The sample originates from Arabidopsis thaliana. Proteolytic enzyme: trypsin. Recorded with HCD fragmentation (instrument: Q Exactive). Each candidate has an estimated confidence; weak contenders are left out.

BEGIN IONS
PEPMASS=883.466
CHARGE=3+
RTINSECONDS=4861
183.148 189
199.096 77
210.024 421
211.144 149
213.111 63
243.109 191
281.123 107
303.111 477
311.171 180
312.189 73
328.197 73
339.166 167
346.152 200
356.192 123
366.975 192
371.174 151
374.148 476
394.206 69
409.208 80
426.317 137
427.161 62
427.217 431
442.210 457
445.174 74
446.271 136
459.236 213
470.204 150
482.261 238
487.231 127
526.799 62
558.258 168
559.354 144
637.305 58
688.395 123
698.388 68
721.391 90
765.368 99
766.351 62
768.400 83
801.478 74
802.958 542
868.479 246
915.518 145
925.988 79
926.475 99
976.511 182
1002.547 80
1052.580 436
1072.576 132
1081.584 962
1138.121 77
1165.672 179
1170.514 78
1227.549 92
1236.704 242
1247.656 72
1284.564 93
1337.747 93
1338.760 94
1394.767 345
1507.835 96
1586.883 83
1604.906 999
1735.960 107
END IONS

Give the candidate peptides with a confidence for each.
MGNALPLTDMPLGTAIHNIEITLGR
How sure: 99%
Alternative assignments: none in contention

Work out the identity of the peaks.
183.15 internal-LP-CO, 211.14 internal-LP, 243.11 internal-GNA, 303.11 b3, 312.19 internal-PLT, 328.20 y3-NH3, 346.15 a4, 356.19 internal-GNAL, 374.15 b4, 427.22 internal-PLTD, 445.17 internal-TDMP, 446.27 y4, 459.24 a5, 470.20 b5-NH3, 487.23 b5, 526.80 y9²⁺, 558.26 internal-PLTDM, 559.35 y5, 688.40 y6, 801.48 y7, 802.96 y15²⁺, 868.48 y16²⁺, 915.52 y8, 925.99 y17²⁺, 976.51 y18²⁺, 1052.58 y9, 1072.58 y20-H2O²⁺, 1081.58 y20²⁺, 1138.12 y21²⁺, 1165.67 y10, 1236.70 y11, 1337.75 y12, 1338.76 y12 13C, 1394.77 y13, 1507.84 y14, 1586.88 y15-H2O, 1604.91 y15, 1735.96 y16

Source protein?
Large ribosomal subunit protein uL2cz/uL2cy (rpl2-A, P56791), residues 124 to 148.